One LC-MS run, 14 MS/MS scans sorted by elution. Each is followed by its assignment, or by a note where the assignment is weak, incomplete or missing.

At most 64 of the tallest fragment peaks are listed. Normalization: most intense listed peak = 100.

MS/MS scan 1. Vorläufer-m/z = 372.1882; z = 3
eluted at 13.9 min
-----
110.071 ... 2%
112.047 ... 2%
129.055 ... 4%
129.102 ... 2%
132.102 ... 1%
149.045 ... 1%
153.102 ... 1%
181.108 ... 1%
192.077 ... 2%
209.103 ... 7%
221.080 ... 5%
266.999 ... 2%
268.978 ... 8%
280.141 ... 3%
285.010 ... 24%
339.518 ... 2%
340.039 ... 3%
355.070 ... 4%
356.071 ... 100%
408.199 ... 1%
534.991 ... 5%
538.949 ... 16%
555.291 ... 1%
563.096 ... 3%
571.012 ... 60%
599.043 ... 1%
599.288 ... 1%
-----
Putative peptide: AHAQSSKADSL (good)
Fragment ions: 110.071 [imm. H]; 132.102 [y_1]; 181.108 [a_2]; 209.103 [b_2]; 280.141 [b_3]; 408.199 [b_4]

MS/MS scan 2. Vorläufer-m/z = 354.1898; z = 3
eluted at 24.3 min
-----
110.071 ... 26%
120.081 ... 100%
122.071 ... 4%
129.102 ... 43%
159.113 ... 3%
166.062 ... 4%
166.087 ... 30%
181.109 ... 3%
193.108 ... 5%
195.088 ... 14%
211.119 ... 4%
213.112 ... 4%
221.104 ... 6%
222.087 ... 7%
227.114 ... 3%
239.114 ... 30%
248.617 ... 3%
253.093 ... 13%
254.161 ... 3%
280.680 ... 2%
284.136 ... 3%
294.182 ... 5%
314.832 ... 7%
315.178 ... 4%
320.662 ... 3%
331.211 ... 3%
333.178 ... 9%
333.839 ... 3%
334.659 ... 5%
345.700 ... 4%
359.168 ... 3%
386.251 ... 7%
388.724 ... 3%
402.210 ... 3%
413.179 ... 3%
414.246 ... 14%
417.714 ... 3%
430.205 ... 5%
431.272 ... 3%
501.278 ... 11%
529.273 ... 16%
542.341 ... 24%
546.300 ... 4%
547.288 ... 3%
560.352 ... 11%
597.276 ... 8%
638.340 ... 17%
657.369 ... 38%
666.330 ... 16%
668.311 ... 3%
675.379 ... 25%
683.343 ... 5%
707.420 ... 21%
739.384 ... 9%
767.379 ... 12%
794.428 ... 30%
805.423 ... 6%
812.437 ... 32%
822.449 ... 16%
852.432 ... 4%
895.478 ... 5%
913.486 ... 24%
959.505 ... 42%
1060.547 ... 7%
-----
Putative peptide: THDSRAVKF (firm)
Fragment ions: 110.071 [imm. H]; 120.081 [imm. F]; 166.087 [y_1]; 211.119 [a_2]; 221.104 [b_2-H2O]; 239.114 [b_2]; 253.093 [int HD]; 294.182 [y_2]; 315.178 [int SRA]; 334.659 [b_6++]; 345.700 [y_6-NH3++]; 359.168 [int DSR]; 414.246 [int SRAV]; 430.205 [int DSRA]; 597.276 [b_5]; 668.311 [b_6]; 707.420 [y_6]; 739.384 [a_7]; 767.379 [b_7]; 805.423 [y_7-NH3]; 822.449 [y_7]; 895.478 [b_8]; 959.505 [y_8]; 1060.547 [prec]

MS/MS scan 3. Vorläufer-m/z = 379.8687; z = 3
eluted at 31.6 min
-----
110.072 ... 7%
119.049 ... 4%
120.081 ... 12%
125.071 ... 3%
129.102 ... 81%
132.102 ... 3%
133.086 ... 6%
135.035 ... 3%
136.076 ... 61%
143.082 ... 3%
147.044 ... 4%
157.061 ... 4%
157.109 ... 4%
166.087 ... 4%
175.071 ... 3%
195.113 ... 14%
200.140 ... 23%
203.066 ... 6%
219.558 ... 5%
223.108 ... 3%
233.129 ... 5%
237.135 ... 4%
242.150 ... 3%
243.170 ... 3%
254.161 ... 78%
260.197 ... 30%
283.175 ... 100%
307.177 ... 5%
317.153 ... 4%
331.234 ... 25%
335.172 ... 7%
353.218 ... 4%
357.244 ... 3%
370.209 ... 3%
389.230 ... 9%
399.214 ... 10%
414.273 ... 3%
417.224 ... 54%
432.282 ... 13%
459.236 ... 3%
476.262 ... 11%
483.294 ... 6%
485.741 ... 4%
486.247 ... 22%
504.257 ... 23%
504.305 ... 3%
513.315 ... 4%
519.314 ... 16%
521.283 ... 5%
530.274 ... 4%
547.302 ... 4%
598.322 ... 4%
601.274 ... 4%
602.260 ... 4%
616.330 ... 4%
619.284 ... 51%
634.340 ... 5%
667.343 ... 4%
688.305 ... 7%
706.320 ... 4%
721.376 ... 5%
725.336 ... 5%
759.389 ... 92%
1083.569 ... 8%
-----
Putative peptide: RPYSDSTAKL (firm)
Fragment ions: 132.102 [y_1]; 136.076 [imm. Y]; 175.071 [int SD-CO]; 200.140 [int AK]; 203.066 [int SD]; 237.135 [b_2-NH3]; 243.170 [y_2-NH3]; 254.161 [b_2]; 260.197 [y_2]; 331.234 [y_3]; 389.230 [a_3]; 399.214 [b_3-H2O]; 414.273 [y_4-H2O]; 417.224 [b_3]; 432.282 [y_4]; 476.262 [a_4]; 486.247 [b_4-H2O]; 504.257 [b_4]; 519.314 [y_5]; 601.274 [b_5-H2O]; 602.260 [b_5-NH3]; 616.330 [y_6-H2O]; 619.284 [b_5]; 634.340 [y_6]; 688.305 [b_6-H2O]; 706.320 [b_6]; 721.376 [y_7]

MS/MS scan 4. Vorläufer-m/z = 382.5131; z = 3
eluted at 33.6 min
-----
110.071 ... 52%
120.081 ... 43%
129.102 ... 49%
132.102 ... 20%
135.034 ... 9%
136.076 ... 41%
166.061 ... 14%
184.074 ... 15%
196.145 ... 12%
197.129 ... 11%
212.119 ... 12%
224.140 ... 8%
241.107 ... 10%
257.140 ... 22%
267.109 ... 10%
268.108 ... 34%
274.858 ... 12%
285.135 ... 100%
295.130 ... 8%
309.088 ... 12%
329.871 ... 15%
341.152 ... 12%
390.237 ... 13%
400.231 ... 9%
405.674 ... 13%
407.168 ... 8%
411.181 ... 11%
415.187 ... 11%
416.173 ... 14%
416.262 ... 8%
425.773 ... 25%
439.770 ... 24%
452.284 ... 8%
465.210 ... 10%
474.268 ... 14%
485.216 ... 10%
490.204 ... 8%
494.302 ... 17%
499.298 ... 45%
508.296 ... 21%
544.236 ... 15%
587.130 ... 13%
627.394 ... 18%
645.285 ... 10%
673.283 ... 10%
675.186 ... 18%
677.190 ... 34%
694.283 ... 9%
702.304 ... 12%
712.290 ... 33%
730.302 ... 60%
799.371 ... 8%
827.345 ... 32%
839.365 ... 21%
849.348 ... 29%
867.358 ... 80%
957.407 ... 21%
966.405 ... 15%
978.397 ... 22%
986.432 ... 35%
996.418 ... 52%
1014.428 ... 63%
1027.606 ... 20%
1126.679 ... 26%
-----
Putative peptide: FHEEEREGL (good)
Fragment ions: 110.071 [imm. H]; 120.081 [imm. F]; 132.102 [y_1]; 257.140 [a_2]; 285.135 [b_2]; 474.268 [y_4]; 544.236 [int EEER]; 957.407 [b_7]; 986.432 [a_8]; 996.418 [b_8-H2O]; 1014.428 [b_8]

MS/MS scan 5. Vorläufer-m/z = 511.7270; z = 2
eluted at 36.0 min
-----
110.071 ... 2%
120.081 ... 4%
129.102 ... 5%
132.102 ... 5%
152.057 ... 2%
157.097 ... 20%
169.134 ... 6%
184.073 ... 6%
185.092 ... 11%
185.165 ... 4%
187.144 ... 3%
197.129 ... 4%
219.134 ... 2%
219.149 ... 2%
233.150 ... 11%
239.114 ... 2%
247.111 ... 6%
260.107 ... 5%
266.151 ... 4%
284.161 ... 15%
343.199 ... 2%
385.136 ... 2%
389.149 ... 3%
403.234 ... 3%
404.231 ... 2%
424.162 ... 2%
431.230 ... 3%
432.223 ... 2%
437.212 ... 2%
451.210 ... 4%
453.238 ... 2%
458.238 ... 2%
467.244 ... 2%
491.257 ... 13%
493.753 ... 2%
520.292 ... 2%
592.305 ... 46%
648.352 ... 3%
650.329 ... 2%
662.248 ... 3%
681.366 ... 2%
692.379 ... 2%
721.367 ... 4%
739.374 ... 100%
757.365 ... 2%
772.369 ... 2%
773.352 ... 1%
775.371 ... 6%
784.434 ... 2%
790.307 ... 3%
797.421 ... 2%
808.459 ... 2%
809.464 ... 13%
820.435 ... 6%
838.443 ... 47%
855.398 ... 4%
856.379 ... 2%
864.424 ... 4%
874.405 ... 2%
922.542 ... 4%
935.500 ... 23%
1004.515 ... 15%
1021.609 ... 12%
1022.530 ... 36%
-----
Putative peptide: MQESGEQTI (good)
Fragment ions: 132.102 [y_1]; 233.150 [y_2]; 260.107 [b_2]; 343.199 [y_3-H2O]; 389.149 [b_3]; 662.248 [b_6]; 790.307 [b_7]

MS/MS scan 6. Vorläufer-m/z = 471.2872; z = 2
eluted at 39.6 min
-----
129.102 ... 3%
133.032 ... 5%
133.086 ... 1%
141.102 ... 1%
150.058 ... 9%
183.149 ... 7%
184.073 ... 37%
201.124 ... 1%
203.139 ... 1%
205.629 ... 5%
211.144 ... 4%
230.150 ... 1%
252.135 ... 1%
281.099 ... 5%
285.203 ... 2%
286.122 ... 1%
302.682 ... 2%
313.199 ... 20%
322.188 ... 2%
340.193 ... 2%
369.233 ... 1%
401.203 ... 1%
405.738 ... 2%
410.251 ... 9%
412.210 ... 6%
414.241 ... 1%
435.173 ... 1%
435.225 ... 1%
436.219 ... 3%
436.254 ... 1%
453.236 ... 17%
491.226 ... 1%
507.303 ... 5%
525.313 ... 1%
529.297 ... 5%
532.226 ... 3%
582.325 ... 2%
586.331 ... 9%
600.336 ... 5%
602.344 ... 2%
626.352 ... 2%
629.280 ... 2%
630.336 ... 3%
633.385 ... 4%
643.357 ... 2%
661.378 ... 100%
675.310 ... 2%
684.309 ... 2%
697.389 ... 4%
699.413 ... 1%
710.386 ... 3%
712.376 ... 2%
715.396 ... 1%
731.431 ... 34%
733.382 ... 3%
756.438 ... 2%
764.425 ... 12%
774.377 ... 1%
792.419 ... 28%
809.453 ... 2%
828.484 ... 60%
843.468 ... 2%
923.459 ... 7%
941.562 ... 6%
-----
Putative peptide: LPETKGIAL (fair) / IPPTTTKAL (speculative)
The evidence is split between these peptides.
Fragment ions for the first candidate: 183.149 [a_2]; 203.139 [y_2]; 211.144 [b_2]; 405.738 [b_8++]; 626.352 [b_6]; 731.431 [y_7]; 828.484 [y_8]; 941.562 [prec]

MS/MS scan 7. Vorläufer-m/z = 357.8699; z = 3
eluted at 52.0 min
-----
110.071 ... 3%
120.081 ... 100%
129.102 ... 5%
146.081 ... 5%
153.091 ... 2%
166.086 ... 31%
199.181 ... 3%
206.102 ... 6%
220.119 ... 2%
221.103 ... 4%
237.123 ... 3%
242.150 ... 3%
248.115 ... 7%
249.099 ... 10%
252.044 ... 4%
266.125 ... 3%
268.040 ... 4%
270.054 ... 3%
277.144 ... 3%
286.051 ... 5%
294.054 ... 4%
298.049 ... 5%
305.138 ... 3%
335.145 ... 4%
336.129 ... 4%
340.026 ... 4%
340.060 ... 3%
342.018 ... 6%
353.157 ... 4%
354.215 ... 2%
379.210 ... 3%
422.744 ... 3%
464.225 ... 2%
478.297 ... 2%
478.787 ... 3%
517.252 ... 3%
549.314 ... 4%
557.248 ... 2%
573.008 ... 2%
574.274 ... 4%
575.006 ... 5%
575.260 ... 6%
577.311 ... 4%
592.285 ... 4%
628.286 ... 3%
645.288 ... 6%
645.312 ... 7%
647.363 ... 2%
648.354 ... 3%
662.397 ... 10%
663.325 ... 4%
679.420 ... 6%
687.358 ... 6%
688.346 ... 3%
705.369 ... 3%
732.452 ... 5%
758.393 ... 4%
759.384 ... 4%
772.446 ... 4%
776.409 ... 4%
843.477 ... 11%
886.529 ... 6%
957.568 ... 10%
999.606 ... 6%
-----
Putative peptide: QHSKIIQAF (firm)
Fragment ions: 110.071 [imm. H]; 120.081 [imm. F]; 166.086 [y_1]; 237.123 [y_2]; 242.150 [int IQ]; 248.115 [b_2-H2O]; 249.099 [b_2-NH3]; 266.125 [b_2]; 335.145 [b_3-H2O]; 336.129 [b_3-NH3]; 353.157 [b_3]; 354.215 [b_6++]; 464.225 [b_4-NH3]; 577.311 [b_5-NH3]

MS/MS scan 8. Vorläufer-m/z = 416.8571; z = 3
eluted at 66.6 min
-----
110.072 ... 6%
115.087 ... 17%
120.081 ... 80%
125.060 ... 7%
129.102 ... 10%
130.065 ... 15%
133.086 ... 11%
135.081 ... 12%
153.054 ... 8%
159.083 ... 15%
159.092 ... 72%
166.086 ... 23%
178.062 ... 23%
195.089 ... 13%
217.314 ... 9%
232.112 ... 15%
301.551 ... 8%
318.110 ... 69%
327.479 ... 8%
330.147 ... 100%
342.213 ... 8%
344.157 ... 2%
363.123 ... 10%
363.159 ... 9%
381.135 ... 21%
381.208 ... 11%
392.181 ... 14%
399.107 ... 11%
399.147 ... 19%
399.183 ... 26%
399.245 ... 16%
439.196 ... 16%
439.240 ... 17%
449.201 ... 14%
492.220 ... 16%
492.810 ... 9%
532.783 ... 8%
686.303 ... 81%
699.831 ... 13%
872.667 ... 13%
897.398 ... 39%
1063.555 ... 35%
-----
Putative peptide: GHYRGDPNWF (firm)
Fragment ions: 110.072 [imm. H]; 120.081 [imm. F]; 159.092 [imm. W]; 166.086 [y_1]; 195.089 [b_2]; 392.181 [b_7++]; 449.201 [b_8++]; 492.220 [int YRGD]; 686.303 [b_6]; 897.398 [b_8]

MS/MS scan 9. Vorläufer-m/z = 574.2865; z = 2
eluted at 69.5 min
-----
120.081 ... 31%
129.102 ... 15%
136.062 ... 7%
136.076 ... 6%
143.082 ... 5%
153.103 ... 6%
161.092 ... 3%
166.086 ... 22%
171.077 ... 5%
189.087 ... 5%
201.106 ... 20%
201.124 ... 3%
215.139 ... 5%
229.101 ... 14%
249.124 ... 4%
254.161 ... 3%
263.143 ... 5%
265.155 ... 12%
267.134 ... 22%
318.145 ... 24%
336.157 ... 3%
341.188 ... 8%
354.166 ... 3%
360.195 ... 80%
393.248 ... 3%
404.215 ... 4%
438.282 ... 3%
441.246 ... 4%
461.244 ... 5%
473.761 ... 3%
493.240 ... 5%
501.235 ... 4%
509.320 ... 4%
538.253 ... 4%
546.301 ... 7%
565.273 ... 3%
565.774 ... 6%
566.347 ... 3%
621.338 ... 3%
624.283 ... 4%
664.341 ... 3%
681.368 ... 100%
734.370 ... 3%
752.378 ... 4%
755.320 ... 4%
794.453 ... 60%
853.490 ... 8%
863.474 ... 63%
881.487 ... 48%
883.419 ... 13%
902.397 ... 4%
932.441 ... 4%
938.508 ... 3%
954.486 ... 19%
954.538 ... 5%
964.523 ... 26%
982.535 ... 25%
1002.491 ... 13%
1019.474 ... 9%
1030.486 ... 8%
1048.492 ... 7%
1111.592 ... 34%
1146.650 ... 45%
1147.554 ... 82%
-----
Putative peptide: KSNYKMMFV (good)
Fragment ions: 120.081 [imm. F]; 136.076 [imm. Y]; 265.155 [y_2]; 493.240 [b_4]; 501.235 [y_8-H2O++]; 565.774 [prec-NH3++]; 621.338 [b_5]; 734.370 [b_6-H2O]; 752.378 [b_6]; 883.419 [b_7]; 932.441 [y_7]; 1002.491 [a_8]; 1019.474 [y_8]; 1030.486 [b_8]
Apparently also in the isolation window: RPIAAGDISTF/2 at m/z 574.31, with 166.086 [y_1]; 254.161 [b_2]; 267.134 [y_2]; 354.166 [y_3]; 438.282 [b_4]; 509.320 [b_5]; 681.368 [b_7]; 794.453 [b_8]; 881.487 [b_9]; 982.535 [b_10]

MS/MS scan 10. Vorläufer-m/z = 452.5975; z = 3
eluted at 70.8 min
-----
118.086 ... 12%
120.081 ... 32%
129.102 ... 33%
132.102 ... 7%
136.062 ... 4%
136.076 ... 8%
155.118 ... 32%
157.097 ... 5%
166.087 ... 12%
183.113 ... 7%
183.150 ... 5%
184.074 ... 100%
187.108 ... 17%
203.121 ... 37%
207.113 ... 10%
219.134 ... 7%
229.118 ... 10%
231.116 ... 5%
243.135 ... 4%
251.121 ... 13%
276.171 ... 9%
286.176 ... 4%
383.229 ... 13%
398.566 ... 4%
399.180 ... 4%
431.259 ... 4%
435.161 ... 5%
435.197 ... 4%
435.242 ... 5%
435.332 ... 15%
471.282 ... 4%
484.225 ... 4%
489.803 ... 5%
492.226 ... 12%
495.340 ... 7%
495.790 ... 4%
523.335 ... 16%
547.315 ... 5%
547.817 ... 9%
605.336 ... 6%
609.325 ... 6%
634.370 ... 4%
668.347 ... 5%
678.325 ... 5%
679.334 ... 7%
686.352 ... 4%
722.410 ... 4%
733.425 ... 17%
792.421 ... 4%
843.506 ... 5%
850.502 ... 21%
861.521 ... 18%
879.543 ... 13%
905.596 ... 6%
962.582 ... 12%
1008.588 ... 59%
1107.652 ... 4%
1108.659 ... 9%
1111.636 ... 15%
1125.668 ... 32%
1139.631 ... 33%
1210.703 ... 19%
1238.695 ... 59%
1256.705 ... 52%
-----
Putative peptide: VMFKKIKSFEV (firm)
Fragment ions: 118.086 [y_1]; 120.081 [imm. F]; 203.121 [a_2]; 229.118 [y_2-H2O]; 231.116 [b_2]; 489.803 [y_8++]; 609.325 [y_5]; 634.370 [b_5]; 722.410 [y_6]; 850.502 [y_7]; 962.582 [b_8]; 1107.652 [y_9-H2O]; 1125.668 [y_9]; 1210.703 [a_10]; 1238.695 [b_10]; 1256.705 [y_10]

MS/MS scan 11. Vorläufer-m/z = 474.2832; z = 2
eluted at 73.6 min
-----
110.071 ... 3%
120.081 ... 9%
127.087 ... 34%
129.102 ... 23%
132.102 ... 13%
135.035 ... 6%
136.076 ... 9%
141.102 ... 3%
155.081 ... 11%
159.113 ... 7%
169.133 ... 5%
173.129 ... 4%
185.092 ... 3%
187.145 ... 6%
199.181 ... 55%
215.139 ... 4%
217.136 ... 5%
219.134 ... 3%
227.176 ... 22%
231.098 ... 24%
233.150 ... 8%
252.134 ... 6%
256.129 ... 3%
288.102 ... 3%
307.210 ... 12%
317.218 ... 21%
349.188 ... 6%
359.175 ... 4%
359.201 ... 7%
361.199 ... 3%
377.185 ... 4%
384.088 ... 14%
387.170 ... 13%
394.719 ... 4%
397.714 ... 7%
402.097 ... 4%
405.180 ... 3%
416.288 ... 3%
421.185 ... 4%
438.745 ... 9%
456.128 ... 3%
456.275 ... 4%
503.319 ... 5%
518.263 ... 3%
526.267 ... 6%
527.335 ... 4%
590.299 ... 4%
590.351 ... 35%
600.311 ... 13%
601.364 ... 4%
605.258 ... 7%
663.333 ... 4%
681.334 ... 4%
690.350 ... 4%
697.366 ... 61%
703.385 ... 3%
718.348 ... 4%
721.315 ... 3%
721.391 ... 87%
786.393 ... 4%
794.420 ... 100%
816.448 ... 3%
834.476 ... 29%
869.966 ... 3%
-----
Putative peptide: ILMSSVKGL (firm)
Fragment ions: 132.102 [y_1]; 199.181 [a_2]; 227.176 [b_2]; 317.218 [y_3]; 361.199 [y_7++]; 405.180 [int MSSV]; 416.288 [y_4]; 503.319 [y_5]; 590.351 [y_6]; 703.385 [y_7-H2O]; 721.391 [y_7]; 834.476 [y_8]

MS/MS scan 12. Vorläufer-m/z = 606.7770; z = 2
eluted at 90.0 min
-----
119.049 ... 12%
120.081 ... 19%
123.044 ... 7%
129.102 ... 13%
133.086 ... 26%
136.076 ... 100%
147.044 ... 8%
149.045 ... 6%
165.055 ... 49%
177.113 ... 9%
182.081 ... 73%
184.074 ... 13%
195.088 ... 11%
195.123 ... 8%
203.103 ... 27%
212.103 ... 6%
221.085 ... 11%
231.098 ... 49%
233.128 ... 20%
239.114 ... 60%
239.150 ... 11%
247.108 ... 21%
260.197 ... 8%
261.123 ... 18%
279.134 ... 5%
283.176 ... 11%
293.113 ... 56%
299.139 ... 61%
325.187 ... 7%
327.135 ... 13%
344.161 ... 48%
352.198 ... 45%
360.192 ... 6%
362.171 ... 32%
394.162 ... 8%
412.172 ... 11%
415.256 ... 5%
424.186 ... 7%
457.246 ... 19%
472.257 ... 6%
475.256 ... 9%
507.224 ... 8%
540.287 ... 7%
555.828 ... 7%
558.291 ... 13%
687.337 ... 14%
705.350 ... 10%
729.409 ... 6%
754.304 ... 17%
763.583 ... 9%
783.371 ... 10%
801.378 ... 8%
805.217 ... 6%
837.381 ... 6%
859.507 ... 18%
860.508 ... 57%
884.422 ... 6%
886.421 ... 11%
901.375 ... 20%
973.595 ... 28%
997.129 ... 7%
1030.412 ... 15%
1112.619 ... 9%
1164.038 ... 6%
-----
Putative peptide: YYPYTITEY (firm)
Fragment ions: 136.076 [imm. Y]; 182.081 [y_1]; 293.113 [y_2-H2O]; 299.139 [a_2]; 327.135 [b_2]; 344.161 [int PYT-H2O]; 362.171 [int PYT]; 394.162 [y_3-H2O]; 412.172 [y_3]; 424.186 [b_3]; 475.256 [int PYTI]; 705.350 [int PYTITE]; 783.371 [b_6-H2O]; 801.378 [b_6]; 884.422 [b_7-H2O]; 886.421 [y_7]

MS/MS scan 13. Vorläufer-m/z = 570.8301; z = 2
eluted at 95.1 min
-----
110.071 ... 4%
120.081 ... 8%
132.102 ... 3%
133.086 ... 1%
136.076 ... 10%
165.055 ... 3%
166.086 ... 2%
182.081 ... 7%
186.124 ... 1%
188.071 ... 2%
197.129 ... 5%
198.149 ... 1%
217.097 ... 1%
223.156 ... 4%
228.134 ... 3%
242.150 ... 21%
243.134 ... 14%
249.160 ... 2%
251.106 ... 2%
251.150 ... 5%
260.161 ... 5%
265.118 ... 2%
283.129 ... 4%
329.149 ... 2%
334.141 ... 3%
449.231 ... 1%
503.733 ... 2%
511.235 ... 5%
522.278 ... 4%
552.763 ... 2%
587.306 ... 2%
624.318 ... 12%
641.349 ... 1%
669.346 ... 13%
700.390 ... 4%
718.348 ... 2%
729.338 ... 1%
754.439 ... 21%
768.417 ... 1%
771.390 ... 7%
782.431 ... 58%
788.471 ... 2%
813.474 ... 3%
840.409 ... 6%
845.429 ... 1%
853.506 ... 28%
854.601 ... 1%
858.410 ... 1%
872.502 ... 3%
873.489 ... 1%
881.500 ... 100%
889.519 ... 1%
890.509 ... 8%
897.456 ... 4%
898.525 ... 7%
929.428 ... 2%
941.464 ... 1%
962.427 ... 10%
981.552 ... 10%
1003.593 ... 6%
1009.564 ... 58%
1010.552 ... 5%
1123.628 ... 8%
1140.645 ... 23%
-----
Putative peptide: HLRDFLVQI (firm)
Fragment ions: 110.071 [imm. H]; 120.081 [imm. F]; 132.102 [y_1]; 223.156 [a_2]; 228.134 [int VQ]; 242.150 [y_2-H2O]; 243.134 [y_2-NH3]; 251.150 [b_2]; 260.161 [y_2]; 522.278 [b_4]; 641.349 [a_5]; 669.346 [b_5]; 754.439 [a_6]; 782.431 [b_6]; 853.506 [a_7]; 872.502 [y_7-H2O]; 873.489 [y_7-NH3]; 881.500 [b_7]; 890.509 [y_7]; 1003.593 [y_8]; 1009.564 [b_8]; 1140.645 [prec]

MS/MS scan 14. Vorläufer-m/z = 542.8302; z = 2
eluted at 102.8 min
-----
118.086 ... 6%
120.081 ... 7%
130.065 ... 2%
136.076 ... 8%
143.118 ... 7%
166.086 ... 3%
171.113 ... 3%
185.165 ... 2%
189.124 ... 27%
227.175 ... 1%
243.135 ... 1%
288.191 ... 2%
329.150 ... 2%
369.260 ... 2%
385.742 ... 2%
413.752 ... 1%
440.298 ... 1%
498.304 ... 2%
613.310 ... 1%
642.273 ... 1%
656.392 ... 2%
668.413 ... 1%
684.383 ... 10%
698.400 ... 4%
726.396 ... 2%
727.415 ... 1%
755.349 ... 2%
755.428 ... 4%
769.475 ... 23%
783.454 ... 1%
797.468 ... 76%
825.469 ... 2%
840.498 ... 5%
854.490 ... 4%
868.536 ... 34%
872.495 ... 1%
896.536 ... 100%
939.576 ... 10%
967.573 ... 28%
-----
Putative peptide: VLREWLVAV (firm)
Fragment ions: 118.086 [y_1]; 171.113 [y_2-H2O]; 185.165 [a_2]; 189.124 [y_2]; 288.191 [y_3]; 369.260 [b_3]; 498.304 [b_4]; 656.392 [a_5]; 684.383 [b_5]; 769.475 [a_6]; 797.468 [b_6]; 854.490 [y_7-H2O]; 868.536 [a_7]; 872.495 [y_7]; 896.536 [b_7]; 939.576 [a_8]; 967.573 [b_8]

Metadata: This one is from Homo sapiens. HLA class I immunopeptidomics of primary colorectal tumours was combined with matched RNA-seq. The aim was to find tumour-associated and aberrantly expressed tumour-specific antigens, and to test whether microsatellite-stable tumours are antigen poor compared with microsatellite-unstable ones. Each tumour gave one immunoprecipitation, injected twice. Experimental condition: material: primary tumor tissue (colon); clinical group: colorectal adenocarcinoma; extract: HLA class I peptides (W6/32 immunoprecipitation). No protease digestion was performed before the peptides were measured. The experiment used Orbitrap Ascend as its mass spectrometer.